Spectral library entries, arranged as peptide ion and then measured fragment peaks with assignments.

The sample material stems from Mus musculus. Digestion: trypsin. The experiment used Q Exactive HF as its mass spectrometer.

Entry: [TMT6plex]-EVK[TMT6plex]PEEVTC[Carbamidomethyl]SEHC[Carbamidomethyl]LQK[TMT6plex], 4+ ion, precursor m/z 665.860
102.06 7% <immonium E>
110.07 100% <immonium H>
133.04 10% <immonium C(cam)>
155.08 7%
155.09 5%
169.13 5%
171.08 9%
175.12 5%
221.10 6%
227.10 4% <internal PE>
230.17 52% <intact tag>
242.11 5%
242.19 12%
246.13 7%
268.13 5%
298.10 7% <internal HC[Carbamidomethyl]>
329.20 5%
331.22 4% <a1>
339.17 4%
339.20 5%
356.15 5% <internal PEE>
359.21 12% <b1>
376.28 32% <y1>
386.71 6%
394.28 4%
396.19 4%
408.27 17% <b3++>
416.23 4%
433.30 6%
457.76 8% <y5++>
458.29 4% <b2>
487.31 11% <y2-NH3>
501.28 5%
504.34 39% <y2>
521.26 19%
521.32 15% <b5++>
571.85 7%
574.30 10%
585.84 46% <b6++>
601.39 8%
617.42 31% <y3>
621.38 7%
628.66 5% <b12+++>
635.38 23% <b7++>
658.41 14%
663.89 5%
676.90 10% <b8-H2O++>
685.90 19% <b8++>
720.41 9%
742.39 6%
751.92 10%
754.92 7%
763.93 5%
765.92 11% <b9++>
777.45 30% <y4>
795.44 6%
799.42 12%
809.44 9% <b10++>
815.54 5% <b3>
859.96 6%
864.95 7% <b11-H2O++>
871.48 4%
873.95 17% <b11++>
914.51 6% <y5>
Match probability: 99%

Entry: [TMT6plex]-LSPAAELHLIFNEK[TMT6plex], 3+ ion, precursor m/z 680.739
101.07 1%
102.06 9% <immonium E>
110.07 100% <immonium H>
120.08 12% <immonium F>
136.08 6%
173.15 2%
175.12 5%
176.16 1%
178.13 2%
183.15 2%
186.15 2%
199.18 1% <internal LI-CO>
201.09 4% <internal AE>
213.09 2%
223.16 9% <internal LH-CO>
227.10 1%
227.18 1% <internal LI>
230.17 46% <intact tag>
231.10 1%
247.20 1%
251.15 7% <internal LH>
256.15 4%
257.15 4%
264.17 1%
302.56 2%
315.26 4% <a1>
335.21 4%
343.25 10% <b1>
345.20 2%
346.22 1%
359.21 2%
362.18 1%
364.23 2% <internal LHL>
376.28 22% <y1>
399.73 1%
430.29 18% <b2>
442.33 1%
447.31 1%
473.33 1%
487.31 2% <y2-H2O>
505.32 8% <y2>
511.31 1%
524.80 8% <b8++>
581.35 1% <b9++>
594.38 1%
598.38 17% <b4>
602.33 1% <y3-NH3>
605.31 1%
617.28 20%
618.38 1%
619.36 11% <y3>
641.42 5% <a5>
644.38 2%
669.41 17% <b5>
766.43 18% <y4>
770.46 10% <a6>
773.43 6%
797.46 2%
798.46 62% <b6>
879.52 14% <y5>
883.55 6% <a7>
911.54 39% <b7>
920.47 3%
992.60 3% <y6>
Match probability: 99%

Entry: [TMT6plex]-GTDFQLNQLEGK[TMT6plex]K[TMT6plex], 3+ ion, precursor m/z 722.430
101.07 12% <immonium Q>
102.06 5% <immonium E>
110.07 17%
120.08 24% <immonium F>
136.08 14%
159.13 3%
173.15 6%
175.12 6%
176.16 7%
177.10 14%
186.15 5%
188.16 9%
230.17 100% <intact tag>
248.14 4% <internal FQ-CO>
254.15 4%
276.13 5% <internal FQ>
287.19 6% <b1>
357.20 5%
360.24 6% <a2>
365.18 8%
376.28 49% <y1>
388.24 7% <b2>
395.78 9% <y3++>
415.29 5% <internal GK[TMT6plex]>
433.30 4%
436.22 5%
463.31 6%
489.36 10%
503.27 71% <b3>
516.85 4% <y5++>
587.33 4%
597.29 5%
603.41 6%
622.34 4% <a4>
632.43 5%
633.43 10%
635.44 4%
636.43 4%
650.34 26% <b4>
667.36 8%
716.75 2% <precursor-NH3+++>
743.44 5%
744.45 6%
750.40 13% <a5>
762.47 4%
766.47 6%
778.39 40% <b5>
785.39 5%
790.56 12% <y3>
863.48 4% <a6>
891.48 13% <b6>
904.50 2%
919.60 11% <y4>
995.56 4%
996.05 5%
1004.07 4%
1004.57 9%
1005.51 10% <b7>
1006.53 5%
1032.68 8% <y5>
1117.66 4%
1133.58 7% <b8>
1143.71 4% <y6-NH3>
1274.78 5% <y7>
Match probability: 90%

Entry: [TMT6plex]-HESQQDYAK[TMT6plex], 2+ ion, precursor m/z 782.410
110.07 5% <immonium H>
136.08 2% <immonium Y>
155.13 2%
156.12 2%
158.14 3%
159.13 2%
173.15 9%
175.12 6%
175.16 3%
176.16 10%
186.15 6%
188.16 10%
216.10 2% <internal SQ>
229.17 3%
230.17 100% <intact tag>
248.18 2%
267.11 3%
339.23 16% <a1>
367.23 30% <b1>
376.28 27% <y1>
423.26 4%
447.31 16% <y2>
468.28 8% <a2>
496.27 22% <b2>
555.31 3% <a3>
565.29 2% <b3-H2O>
583.30 10% <b3>
600.33 3%
610.38 34% <y3>
638.87 2%
668.39 5%
668.89 10%
683.37 6% <a4>
687.35 2%
693.35 3% <b4-H2O>
711.36 10% <b4>
717.45 7%
725.41 9% <y4>
728.39 4%
773.41 2% <precursor-H2O++>
773.90 2% <precursor-NH3++>
811.43 3% <a5>
836.43 2% <y5-NH3>
839.42 7% <b5>
845.51 7%
853.46 7% <y5>
937.42 2% <b6-NH3>
954.45 29% <b6>
964.49 3% <y6-NH3>
981.52 3% <y6>
1068.55 12% <y7>
1089.52 4% <a7>
1117.51 6% <b7>
1178.65 2%
1188.55 4% <b8>
1197.59 8% <y8>
1206.56 3%
1334.65 4%
1388.67 4%
1389.67 4%
1391.68 3%
1405.69 6%
1406.69 13%
1409.70 9%
Match probability: 90%

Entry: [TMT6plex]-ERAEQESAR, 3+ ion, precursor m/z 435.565
101.07 16% <immonium Q>
102.06 47% <immonium E>
110.07 9%
112.09 30% <immonium R-NH3>
113.07 7%
114.07 6%
115.09 23%
116.07 25%
158.09 41% <y1-NH3>
159.08 8% <internal SA>
175.12 100% <y1>
229.13 11% <y2-NH3>
230.17 31% <intact tag>
240.10 9%
241.08 6%
246.16 17% <y2>
250.16 9%
258.16 24% <b2++>
279.68 10%
302.21 10%
314.68 6%
316.16 10% <y3-NH3>
328.68 6%
331.22 9% <a1>
333.19 49% <y3>
338.18 14%
344.20 17%
358.20 18% <b4++>
358.23 9%
359.21 20% <b1>
366.71 8%
376.24 24%
383.21 6%
402.22 7%
403.22 9%
408.23 14%
422.23 21% <b5++>
428.24 10%
444.22 12% <y4-H2O>
462.23 28% <y4>
465.23 6% <y8-NH3++>
470.29 14%
472.75 37%
473.29 10%
473.74 6% <y8++>
486.75 32% <b6++>
498.29 52% <b2-NH3>
516.27 26%
521.26 11% <b7-H2O++>
530.27 24% <b7++>
541.33 22%
555.25 7%
569.33 40% <b3-NH3>
573.26 30% <y5-NH3>
573.78 11%
574.79 17%
590.29 28% <y5>
670.38 7%
684.30 14%
698.37 24% <b4-NH3>
701.32 10% <y6-H2O>
719.33 14% <y6>
790.37 24% <y7>
929.45 6% <y8-NH3>
Match probability: 99%

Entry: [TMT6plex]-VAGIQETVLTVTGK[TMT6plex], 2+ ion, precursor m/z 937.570
101.07 5% <immonium Q>
102.06 4% <immonium E>
110.07 26%
120.08 22%
136.08 9%
158.09 3%
167.08 3%
169.13 3%
173.15 6%
175.12 9%
175.16 3%
176.16 6%
185.09 5%
186.15 5%
188.16 8%
197.13 3%
201.12 3%
213.07 3%
213.09 3%
229.17 4%
230.17 100% <intact tag>
241.06 5%
248.18 11%
258.11 3%
273.21 4%
301.24 18% <a1>
329.24 20% <b1>
343.25 3%
359.21 3%
370.11 9%
372.28 3% <a2>
376.28 30% <y1>
400.28 12% <b2>
430.25 5%
433.30 11% <y2>
441.14 4%
457.30 23% <b3>
473.33 4%
489.36 8%
534.35 16% <y3>
542.39 9% <a4>
570.38 13% <b4>
602.45 3%
633.41 6% <y4>
669.38 3%
687.33 3%
698.44 8% <b5>
717.47 3%
734.46 8% <y5>
799.49 3% <a6>
808.44 3%
827.49 9% <b6>
847.55 7% <y6>
854.37 5%
910.52 3% <b7-H2O>
928.53 10% <b7>
946.62 3% <y7>
1009.59 3% <b8-H2O>
1027.60 5% <b8>
1047.67 3% <y8>
1066.45 5%
1068.61 3%
1107.51 3%
1140.69 4% <b9>
Match probability: 90%